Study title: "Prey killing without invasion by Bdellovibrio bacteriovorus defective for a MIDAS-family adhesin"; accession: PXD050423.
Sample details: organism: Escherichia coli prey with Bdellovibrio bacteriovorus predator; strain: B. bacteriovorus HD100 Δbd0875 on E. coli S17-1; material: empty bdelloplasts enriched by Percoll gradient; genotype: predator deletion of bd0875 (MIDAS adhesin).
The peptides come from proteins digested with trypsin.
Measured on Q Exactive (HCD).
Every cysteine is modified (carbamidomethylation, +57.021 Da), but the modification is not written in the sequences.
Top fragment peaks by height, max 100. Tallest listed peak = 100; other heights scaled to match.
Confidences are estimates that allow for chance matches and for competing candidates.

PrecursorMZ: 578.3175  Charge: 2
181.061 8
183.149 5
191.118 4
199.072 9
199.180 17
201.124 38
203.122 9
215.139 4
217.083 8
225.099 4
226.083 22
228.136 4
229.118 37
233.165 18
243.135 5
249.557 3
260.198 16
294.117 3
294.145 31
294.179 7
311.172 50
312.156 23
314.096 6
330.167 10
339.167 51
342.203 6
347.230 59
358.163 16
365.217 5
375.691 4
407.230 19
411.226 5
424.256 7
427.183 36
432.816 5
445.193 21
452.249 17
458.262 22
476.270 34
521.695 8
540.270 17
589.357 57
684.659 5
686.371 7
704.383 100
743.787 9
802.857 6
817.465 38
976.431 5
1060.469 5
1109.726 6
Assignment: (pyro)-QNLLDIESLK
Est. probability: 99%
Modifications: cyclisation to pyroglutamate on the N-terminus
Monoisotopic mass: 1154.6183 Da
Precursor error: +1.9 ppm
Intensity explained: 72%
Bond coverage: 7 of 9
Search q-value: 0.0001
Fragment annotation:
mz,ion
199.072,internal ES-H2O
201.124,internal SL
215.139,internal IE-CO
217.083,internal ES
226.083,b2
228.136,internal NL
229.118,internal LD
243.135,internal IE
260.198,y2
311.172,a3
312.156,internal IES-H2O
330.167,internal IES
339.167,b3
342.203,internal LLD
347.230,y3
358.163,internal DIE
424.256,a4
445.193,internal DIES
452.249,b4
458.262,y4-H2O
476.270,y4
589.357,y5
686.371,y6-H2O
704.383,y6
817.465,y7